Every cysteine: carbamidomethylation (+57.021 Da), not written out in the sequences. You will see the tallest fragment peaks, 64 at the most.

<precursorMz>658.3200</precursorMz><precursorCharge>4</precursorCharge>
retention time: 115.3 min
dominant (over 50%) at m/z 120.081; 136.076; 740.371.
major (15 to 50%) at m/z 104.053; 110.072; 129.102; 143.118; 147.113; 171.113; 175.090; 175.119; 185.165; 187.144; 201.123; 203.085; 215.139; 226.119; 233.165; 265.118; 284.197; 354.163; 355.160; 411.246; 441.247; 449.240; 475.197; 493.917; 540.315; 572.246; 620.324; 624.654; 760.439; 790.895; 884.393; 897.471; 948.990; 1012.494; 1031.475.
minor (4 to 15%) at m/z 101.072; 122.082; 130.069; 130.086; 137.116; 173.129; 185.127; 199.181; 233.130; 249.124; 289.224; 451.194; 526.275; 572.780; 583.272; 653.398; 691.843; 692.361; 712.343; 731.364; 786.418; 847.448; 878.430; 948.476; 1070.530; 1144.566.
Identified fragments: [(175.119, "y1 +R"), (411.246, "y3 +HV"), (526.275, "y4 +D"), (712.343, "y5 +W"), (897.471, "y7 +GK"), (449.240, "y7++"), (1012.494, "y8 +N(+0.98)"), (691.843, "y11++ +QEI"), (740.371, "y12++ +P"), (493.917, "y12+++"), (790.895, "y13++ +T"), (847.448, "y14++ +I"), (948.476, "y16++ +TT"), (203.085, "b2 +MA"), (475.197, "b5 +GTN"), (572.246, "b6 +P"), (731.364, "y12-H2O++"), (175.090, "a2"), (187.144, "internal TI-CO"), (215.139, "internal TI"), (226.119, "internal PQ"), (265.118, "internal YT"), (355.160, "internal PQE"), (583.272, "internal PQEIN(+0.98)"), (101.072, "imm. Q"), (104.053, "imm. M"), (110.072, "imm. H"), (136.076, "imm. Y")]
Proposed sequence: MAGTNPYTTITPQEIN(+0.98)GKWDHVR
Posterior probability: 0.99
Modifications: deamidation on N16; Monoisotopic mass: 2629.2595 Da; Precursor error: -3.3 ppm; Intensity explained: 54%; From protein: Alpha-actinin-1 (ACTN1, P12814); Species: Homo sapiens; Neutral mass: 2629.251 Da; Residues the ladder does not order: M1-A2, G3-N5, Q13-I15, G17-K18, H21-V22

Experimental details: organism=Homo sapiens. Recorded for this sample: material: prostate tissue, FFPE radical prostatectomy; method: Super-SILAC spike-in standard, Q Exactive; extract: whole cell protein extract, FASP digest, SAX fractionation. Fragmentation: HCD.